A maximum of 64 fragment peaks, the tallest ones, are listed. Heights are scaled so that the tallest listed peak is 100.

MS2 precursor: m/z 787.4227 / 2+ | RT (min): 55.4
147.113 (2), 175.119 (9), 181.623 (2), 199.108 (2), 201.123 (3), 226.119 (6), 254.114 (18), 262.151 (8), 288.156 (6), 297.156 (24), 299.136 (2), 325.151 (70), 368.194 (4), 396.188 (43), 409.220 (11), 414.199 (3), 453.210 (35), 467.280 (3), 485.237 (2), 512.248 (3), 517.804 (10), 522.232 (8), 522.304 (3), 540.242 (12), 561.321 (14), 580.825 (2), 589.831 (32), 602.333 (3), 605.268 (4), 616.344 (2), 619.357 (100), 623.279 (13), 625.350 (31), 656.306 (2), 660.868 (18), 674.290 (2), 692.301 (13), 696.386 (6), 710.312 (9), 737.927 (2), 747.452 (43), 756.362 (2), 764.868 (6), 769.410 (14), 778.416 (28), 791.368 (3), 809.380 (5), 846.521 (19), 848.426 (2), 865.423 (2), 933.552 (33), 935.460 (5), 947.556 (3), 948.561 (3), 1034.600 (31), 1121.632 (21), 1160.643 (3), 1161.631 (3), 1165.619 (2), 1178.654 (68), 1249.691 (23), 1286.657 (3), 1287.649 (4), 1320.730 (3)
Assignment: (-17.03)-QAAAAGSTSVKPIFSR
Match confidence: confident
Modified residues: cyclisation to pyroglutamate on the N-terminus | Chemical formula: C69H112N20O22 | Monoisotopic mass: 1572.8260 Da | Intensity explained: 90% | Backbone bonds with an ion: 14 of 15 | From protein: NADH dehydrogenase [ubiquinone] 1 alpha subcomplex subunit 6 (Ndufa6, G3I0F4) | Protein positions: 8-23 | Protein's organism: Cricetulus griseus | Measured neutral mass: 1572.831 Da | Residues whose order the peaks leave open: Q1-A2
Labelled peaks: 175.119 is y1, 226.119 is a3, 254.114 is b3, 262.151 is y2, 288.156 is int. TSV, 297.156 is a4, 325.151 is b4, 368.194 is a5, 396.188 is b5, 409.220 is y3, 453.210 is b6, 467.280 is y8++, 512.248 is a7, 517.804 is y9++, 522.232 is b7-H2O, 522.304 is y4, 540.242 is b7, 561.321 is y10++, 580.825 is y11-H2O++, 589.831 is y11++, 602.333 is y5-NH3, 616.344 is y12-H2O++, 619.357 is y5, 623.279 is b8-H2O, 625.350 is y12++, 660.868 is y13++, 696.386 is y14++, 710.312 is b9-H2O, 747.452 is y6, 778.416 is prec-H2O++, 809.380 is b10-H2O, 846.521 is y7, 933.552 is y8, 1034.600 is y9, 1121.632 is y10, 1160.643 is y11-H2O, 1161.631 is y11-NH3, 1165.619 is b13, 1178.654 is y11, 1249.691 is y12, 1320.730 is y13

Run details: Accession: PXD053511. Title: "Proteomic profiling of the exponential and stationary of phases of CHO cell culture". Organism of origin: Cricetulus griseus. Sample details: strain: CHO-K1GS (non-antibody producing); material: cell pellet; medium: CD FortiCHO with 4 mM L-glutamine; treatment: cycloheximide before harvest; dose: 100 µg/ml for 5 min; time: 96 h (exponential phase). Cleaved with trypsin. Note that the data were acquired on Orbitrap Eclipse with HCD fragmentation.